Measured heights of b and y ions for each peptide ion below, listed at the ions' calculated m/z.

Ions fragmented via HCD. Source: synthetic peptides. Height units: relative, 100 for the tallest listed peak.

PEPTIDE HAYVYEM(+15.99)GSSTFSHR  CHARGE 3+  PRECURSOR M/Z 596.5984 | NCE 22
175.119/5.6% y1
209.103/44.4% b2
312.178/8.3% y2
324.167/2.8% y5²⁺
367.683/11.1% y6²⁺
372.167/13.9% b3
382.174/11.1% b6²⁺
399.210/22.2% y3
411.199/13.9% y7²⁺
439.709/19.4% y8²⁺
455.692/41.7% b7²⁺
471.235/36.1% b4
484.203/25.0% b8²⁺
513.227/44.4% y9²⁺
527.719/25.0% b9²⁺
546.278/30.6% y4
577.748/11.1% y10²⁺
634.298/33.3% b5
647.326/27.8% y5
659.280/16.7% y11²⁺
708.814/16.7% y12²⁺
734.358/58.3% y6
763.341/47.2% b6
790.346/100.0% y13²⁺
807.338/2.8% b14²⁺
821.390/19.4% y7
825.865/41.7% y14²⁺
878.411/50.0% y8
910.376/11.1% b7
967.398/11.1% b8
1025.447/8.3% y9
1054.430/11.1% b9

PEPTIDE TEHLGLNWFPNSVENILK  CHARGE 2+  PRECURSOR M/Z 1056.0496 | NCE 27
260.197/20.0% y2
368.156/60.0% b3
481.241/40.0% b4
487.324/10.0% y4
538.262/20.0% b5
616.366/10.0% y5
651.346/50.0% b6
765.389/30.0% b7
869.913/10.0% b15²⁺
926.455/20.0% b16²⁺
941.005/80.0% y16²⁺
951.468/40.0% b8
982.997/10.0% b17²⁺
1013.563/100.0% y9
1098.537/60.0% b9
1160.631/40.0% y10
1346.710/20.0% y11
1460.753/30.0% y12
1630.859/20.0% y14

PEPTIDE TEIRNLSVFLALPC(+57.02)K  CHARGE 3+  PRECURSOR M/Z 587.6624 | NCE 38
147.113/4.0% y1
231.098/7.0% b2
307.143/23.0% y2
404.196/100.0% y3
407.725/2.0% b7²⁺
500.283/4.0% b4
517.280/12.0% y4
588.317/17.0% y5
614.326/7.0% b5
701.401/9.0% y6
727.410/4.0% b6
814.442/17.0% b7
848.470/5.0% y7
913.510/22.0% b8
1060.579/10.0% b9

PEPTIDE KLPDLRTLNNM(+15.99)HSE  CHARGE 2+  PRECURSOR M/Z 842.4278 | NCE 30
235.092/3.0% y2
242.186/15.0% b2
372.151/27.0% y3
454.266/17.0% b4
519.187/4.0% y4
583.338/2.0% b10²⁺
615.798/26.0% y10²⁺
633.230/4.0% y5
656.856/3.0% b11²⁺
673.312/1.0% y11²⁺
721.838/100.0% y12²⁺
723.451/3.0% b6
725.385/17.0% b12²⁺
747.273/4.0% y6
768.901/15.0% b13²⁺
778.380/20.0% y13²⁺
937.583/4.0% b8
961.404/2.0% y8
1051.626/4.0% b9
1117.505/2.0% y9
1165.669/4.0% b10
1230.590/9.0% y10
1312.704/4.0% b11
1442.669/7.0% y12

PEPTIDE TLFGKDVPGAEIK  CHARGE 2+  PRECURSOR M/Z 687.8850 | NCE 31
147.113/30.0% y1
215.139/67.0% b2
260.197/36.0% y2
362.207/9.0% b3
389.239/5.0% y3
419.229/4.0% b4
460.277/3.0% y4
478.774/9.0% y9²⁺
493.769/2.0% b10²⁺
507.285/16.0% y10²⁺
517.298/5.0% y5
558.290/3.0% b11²⁺
580.819/100.0% y11²⁺
614.351/99.0% y6
637.361/12.0% y12²⁺
662.351/15.0% b6
713.419/25.0% y7
761.419/23.0% b7
828.446/37.0% y8
858.472/1.0% b8
915.493/2.0% b9
956.541/10.0% y9
986.531/6.0% b10
1013.563/35.0% y10
1115.573/19.0% b11
1160.631/29.0% y11
1228.657/5.0% b12

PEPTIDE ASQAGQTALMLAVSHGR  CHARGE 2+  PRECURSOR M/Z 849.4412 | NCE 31
159.076/4.0% b2
175.119/10.0% y1
232.140/22.0% y2
287.135/39.0% b3
358.172/36.0% b4
369.199/22.0% y3
415.194/13.0% b5
456.231/65.0% y4
543.252/10.0% b6
555.300/36.0% y5
578.319/3.0% y11²⁺
626.337/59.0% y6
642.348/4.0% y12²⁺
644.300/8.0% b7
670.859/7.0% y13²⁺
706.377/9.0% y14²⁺
715.337/7.0% b8
739.421/62.0% y7
762.385/7.0% b16²⁺
770.407/8.0% y15²⁺
813.923/4.0% y16²⁺
828.421/8.0% b9
870.461/85.0% y8
959.461/4.0% b10
983.545/73.0% y9
1054.583/78.0% y10
1072.546/3.0% b11
1155.630/100.0% y11
1283.689/28.0% y12
1340.710/73.0% y13
1411.747/37.0% y14

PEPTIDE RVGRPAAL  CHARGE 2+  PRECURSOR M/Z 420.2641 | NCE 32
132.102/57.5% y1
203.139/39.7% y2
235.153/38.4% b4²⁺
256.177/11.0% b2
274.176/4.1% y3
313.198/15.1% b3
319.198/20.5% b6²⁺
354.717/23.3% b7²⁺
371.229/31.5% y4
469.299/19.2% b4
527.330/4.1% y5
584.352/90.4% y6
683.420/100.0% y7

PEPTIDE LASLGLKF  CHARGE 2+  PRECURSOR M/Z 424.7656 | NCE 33
166.086/13.0% y1
185.128/67.0% b2
272.160/16.0% b3
289.189/2.0% y5²⁺
294.181/100.0% y2
407.265/12.0% y3
442.266/10.0% b5
464.287/45.0% y4
577.371/16.0% y5
664.403/70.0% y6
735.440/52.0% y7

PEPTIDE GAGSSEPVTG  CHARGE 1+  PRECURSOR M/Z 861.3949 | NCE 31
177.087/14.0% y2
273.119/7.0% b4
373.208/100.0% y4
489.194/13.0% b6
685.315/12.0% b8
786.363/7.0% b9

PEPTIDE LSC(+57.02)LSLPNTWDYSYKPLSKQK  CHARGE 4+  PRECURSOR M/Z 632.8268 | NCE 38
147.113/12.0% y1
201.123/21.0% b2
275.171/12.0% y2
350.721/8.0% y6²⁺
361.154/37.0% b3
403.266/8.0% y3
414.769/2.0% y7²⁺
474.238/6.0% b4
490.298/21.0% y4
496.300/4.0% y8²⁺
539.816/5.0% y9²⁺
561.270/9.0% b5
603.382/5.0% y5
621.348/13.0% y10²⁺
674.354/4.0% b6
678.862/15.0% y11²⁺
700.435/100.0% y6
771.901/11.0% y12²⁺
822.425/9.0% y13²⁺
828.530/14.0% y7
879.446/5.0% y14²⁺
927.973/5.0% y15²⁺
991.594/12.0% y8
1078.625/15.0% y9
1241.689/13.0% y10
1356.716/11.0% y11
1542.795/3.0% y12

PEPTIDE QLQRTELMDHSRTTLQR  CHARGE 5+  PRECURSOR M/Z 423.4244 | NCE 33
175.119/31.0% y1
242.150/6.0% b2
303.178/26.0% y2
333.521/24.0% y8³⁺
371.863/6.0% y9³⁺
387.733/4.0% y6²⁺
415.544/6.0% y10³⁺
416.262/6.0% y3
431.249/59.0% y7²⁺
453.238/5.0% y11³⁺
499.778/100.0% y8²⁺
517.309/6.0% y4
557.292/64.0% y9²⁺
581.969/2.0% y14³⁺
604.312/6.0% b15³⁺
618.357/9.0% y5
622.812/45.0% y10²⁺
624.655/7.0% y15³⁺
679.354/15.0% y11²⁺
743.875/2.0% y12²⁺
748.375/1.0% b12²⁺
794.399/2.0% y13²⁺

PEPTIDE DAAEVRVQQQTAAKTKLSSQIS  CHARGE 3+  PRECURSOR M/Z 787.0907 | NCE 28
187.071/100.0% b2
219.134/66.7% y2
258.108/66.7% b3
387.151/33.3% b4
499.257/66.7% b9²⁺
563.286/66.7% b10²⁺
613.810/100.0% b11²⁺
741.389/66.7% b7
863.483/66.7% y8
869.448/66.7% b8
997.506/66.7% b9
1071.069/100.0% b20²⁺